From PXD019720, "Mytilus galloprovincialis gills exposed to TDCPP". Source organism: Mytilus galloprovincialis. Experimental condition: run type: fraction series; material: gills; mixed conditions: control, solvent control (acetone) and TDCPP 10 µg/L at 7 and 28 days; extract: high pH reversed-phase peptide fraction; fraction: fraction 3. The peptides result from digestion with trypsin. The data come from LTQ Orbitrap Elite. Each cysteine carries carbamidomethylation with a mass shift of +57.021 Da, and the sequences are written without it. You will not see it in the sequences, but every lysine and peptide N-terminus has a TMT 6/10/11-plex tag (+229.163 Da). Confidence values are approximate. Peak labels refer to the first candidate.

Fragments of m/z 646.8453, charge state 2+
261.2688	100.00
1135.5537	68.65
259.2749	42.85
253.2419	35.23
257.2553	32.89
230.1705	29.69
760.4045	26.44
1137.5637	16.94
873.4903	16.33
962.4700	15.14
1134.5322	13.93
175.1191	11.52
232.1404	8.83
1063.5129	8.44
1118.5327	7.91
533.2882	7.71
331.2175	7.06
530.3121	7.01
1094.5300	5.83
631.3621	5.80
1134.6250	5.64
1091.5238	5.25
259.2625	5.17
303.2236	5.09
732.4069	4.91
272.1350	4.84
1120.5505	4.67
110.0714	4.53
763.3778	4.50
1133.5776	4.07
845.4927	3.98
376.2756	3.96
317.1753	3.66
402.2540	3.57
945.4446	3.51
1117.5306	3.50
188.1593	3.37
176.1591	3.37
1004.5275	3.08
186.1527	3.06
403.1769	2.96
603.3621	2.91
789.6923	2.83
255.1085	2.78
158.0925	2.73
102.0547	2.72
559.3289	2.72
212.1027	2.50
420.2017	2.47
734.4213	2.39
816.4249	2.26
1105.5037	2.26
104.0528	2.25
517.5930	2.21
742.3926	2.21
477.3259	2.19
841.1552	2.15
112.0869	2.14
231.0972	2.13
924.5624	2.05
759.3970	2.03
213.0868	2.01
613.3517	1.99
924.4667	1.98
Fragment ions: imm(E) 102.05 | imm(M) 104.05 | imm(R-NH3) 112.09 | y_1-NH3 158.09 | y_1 175.12 | tag ion 230.17 | y_2-NH3 272.14 | a_1 303.22 | b_1 331.22 | b_2 402.25 | y_3-NH3 403.18 | y_3 420.20 | b_3 530.31 | y_4 533.29 | a_4 603.36 | b_4-H2O 613.35 | b_4 631.36 | a_5 732.41 | b_5-H2O 742.39 | b_5 760.40 | y_6 763.38 | a_6 845.49 | b_6 873.49 | y_8-NH3 945.44 | y_8 962.47 | b_7 1004.53
Leading candidate: TAQTELMNR
Confidence in the match: almost certain, 99%
Modifications: only the fixed ones | Molecular formula: C50[13C]4H94N15[15N]O18S | Calculated mass: 1291.6757 Da | Precursor mass error: +0.2 ppm | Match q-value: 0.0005 | Source protein: Fructose-bisphosphate aldolase (MGAL_10B028849, A0A8B6BVI8) | Taxon: Mytilus galloprovincialis